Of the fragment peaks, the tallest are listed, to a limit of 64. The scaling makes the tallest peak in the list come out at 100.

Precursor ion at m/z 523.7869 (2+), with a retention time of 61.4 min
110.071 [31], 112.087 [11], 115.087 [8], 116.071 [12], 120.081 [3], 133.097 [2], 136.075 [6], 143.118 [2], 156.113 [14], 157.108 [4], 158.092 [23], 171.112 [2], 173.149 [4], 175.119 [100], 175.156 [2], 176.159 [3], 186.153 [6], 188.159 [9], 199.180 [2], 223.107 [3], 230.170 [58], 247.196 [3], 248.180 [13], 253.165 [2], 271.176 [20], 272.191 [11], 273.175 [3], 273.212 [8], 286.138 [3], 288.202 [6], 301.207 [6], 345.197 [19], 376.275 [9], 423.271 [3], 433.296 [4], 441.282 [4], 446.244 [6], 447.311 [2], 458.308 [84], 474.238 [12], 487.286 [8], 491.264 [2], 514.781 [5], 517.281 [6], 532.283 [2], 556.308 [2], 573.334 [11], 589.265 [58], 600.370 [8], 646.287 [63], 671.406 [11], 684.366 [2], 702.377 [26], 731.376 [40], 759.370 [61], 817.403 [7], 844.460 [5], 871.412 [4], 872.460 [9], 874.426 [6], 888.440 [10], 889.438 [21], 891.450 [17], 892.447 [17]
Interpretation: [+229.1629]-DEDGLLR, very high, 99%
PTMs: a TMT 6/10/11-plex tag on the N-terminus | Monoisotopic mass: 1045.5607 Da | Error: -1.4 ppm | Backbone bonds with an ion: 6 of 6 | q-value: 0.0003 | Order taken from the database: none
Peaks accounted for: 112.09 imm R-NH3, 143.12 internal GL-CO, 157.11 y1-H2O, 158.09 y1-NH3, 171.11 internal GL, 175.12 y1, 230.17 intact tag, 271.18 y2-NH3, 286.14 internal DGL, 288.20 y2, 345.20 b1, 441.28 y4-NH3, 446.24 a2, 458.31 y4, 474.24 b2, 514.78 p-H2O++, 556.31 y5-NH3, 573.33 y5, 589.27 b3, 646.29 b4, 684.37 y6-H2O, 702.38 y6, 731.38 a5, 759.37 b5, 844.46 a6, 872.46 b6

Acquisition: The sample analysed here came from Mus musculus. The sample: material: primary lung fibroblasts; tmt channels: control, hypoosmotic, hyperosmotic, low temperature, high temperature (duplicates) mixed in one run. Protein cleavage by trypsin. The spectra come from Q Exactive, and fragmentation was by HCD.